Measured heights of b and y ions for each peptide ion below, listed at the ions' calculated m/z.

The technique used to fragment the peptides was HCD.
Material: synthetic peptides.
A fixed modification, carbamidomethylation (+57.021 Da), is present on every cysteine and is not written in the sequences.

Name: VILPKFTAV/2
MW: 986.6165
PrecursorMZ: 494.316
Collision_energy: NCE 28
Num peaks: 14
118.09 10 y1
189.12 5 y2
213.16 91 b2
326.24 8 b3
331.70 9 y6 2+
388.24 12 y7 2+
437.24 3 y4
565.33 8 y5
662.39 100 y6
698.46 1 b6
775.47 84 y7
799.51 4 b7
870.54 6 b8
888.56 5 y8

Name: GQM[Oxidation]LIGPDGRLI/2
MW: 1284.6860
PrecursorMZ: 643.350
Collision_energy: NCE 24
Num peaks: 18
132.10 2 y1
186.09 7 b2
245.19 2 y2
333.12 17 b3
446.21 26 b4
458.31 6 y4
521.26 3 b10 2+
550.81 12 y10 2+
559.29 29 b5
577.80 7 b11 2+
616.31 9 b6
670.39 22 y6
727.41 100 y7
840.49 28 y8
953.58 12 y9
1041.51 3 b10
1100.61 7 y10
1154.60 2 b11

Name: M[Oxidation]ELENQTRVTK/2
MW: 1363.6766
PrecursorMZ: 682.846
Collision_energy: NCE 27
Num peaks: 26
147.11 39 y1
248.16 52 y2
277.09 85 b2
347.23 19 y3
390.17 80 b3
423.74 7 y7 2+
488.26 5 y8 2+
503.33 20 y4
509.73 28 b8 2+
519.21 27 b4
544.81 76 y9 2+
559.27 25 b9 2+
604.38 37 y5
609.33 10 y10 2+
609.79 27 b10 2+
633.25 5 b5
732.44 30 y6
761.31 8 b6
846.48 84 y7
862.36 3 b7
975.52 100 y8
1018.46 21 b8
1088.61 65 y9
1117.53 31 b9
1217.65 9 y10
1218.58 29 b10

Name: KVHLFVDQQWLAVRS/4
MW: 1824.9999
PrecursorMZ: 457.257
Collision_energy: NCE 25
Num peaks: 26
106.05 3 y1
216.63 2 y4 2+
262.15 3 y2
273.17 6 y5 2+
313.19 2 b5 2+
323.18 2 b8 3+
361.22 15 y3
362.73 4 b6 2+
365.23 3 b3
365.87 2 b9 3+
366.21 4 y6 2+
420.24 8 b7 2+
427.90 7 b10 3+
432.26 100 y4
478.31 3 b4
484.27 19 b8 2+
545.34 72 y5
548.30 63 b9 2+
625.38 3 b5
641.34 24 b10 2+
697.88 2 b11 2+
724.45 3 b6
731.42 17 y6
839.48 3 b7
967.54 3 b8
1095.59 4 b9

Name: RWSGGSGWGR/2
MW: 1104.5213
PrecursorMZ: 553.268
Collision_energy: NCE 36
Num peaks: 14
175.12 59 y1
232.14 5 y2
343.19 2 b2
475.24 3 y4
544.26 42 b5
562.27 4 y5
619.29 9 y6
631.29 13 b6
676.32 25 y7
688.32 60 b7
763.35 81 y8
874.40 29 b8
931.42 32 b9
949.43 100 y9

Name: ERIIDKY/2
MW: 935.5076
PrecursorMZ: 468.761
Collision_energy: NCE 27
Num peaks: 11
182.08 53 y1
286.15 4 b2
310.18 22 y2
378.22 9 b6 2+
399.24 7 b3
404.24 12 y6 2+
425.20 7 y3
512.32 34 b4
627.35 100 b5
651.37 2 y5
755.44 47 b6

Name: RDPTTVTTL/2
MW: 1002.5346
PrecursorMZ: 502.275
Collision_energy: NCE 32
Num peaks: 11
132.10 42 y1
233.15 76 y2
272.14 23 b2
286.15 3 b5 2+
334.20 8 y3
386.20 10 b7 2+
470.24 16 b4
571.28 99 b5
670.35 100 b6
771.40 62 b7
872.45 28 b8

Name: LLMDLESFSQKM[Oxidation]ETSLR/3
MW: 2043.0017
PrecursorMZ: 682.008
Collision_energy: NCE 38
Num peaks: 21
175.12 57 y1
227.18 100 b2
288.20 12 y2
375.24 22 y3
440.73 3 y7 2+
473.24 10 b4
476.28 55 y4
548.28 13 y9 2+
605.33 47 y5
621.81 10 y10 2+
665.33 33 y11 2+
729.85 13 y12 2+
752.36 35 y6
786.39 18 y13 2+
843.90 12 y14 2+
880.46 30 y7
909.42 9 y15 2+
1008.51 18 y8
1095.55 34 y9
1242.61 11 y10
1329.65 20 y11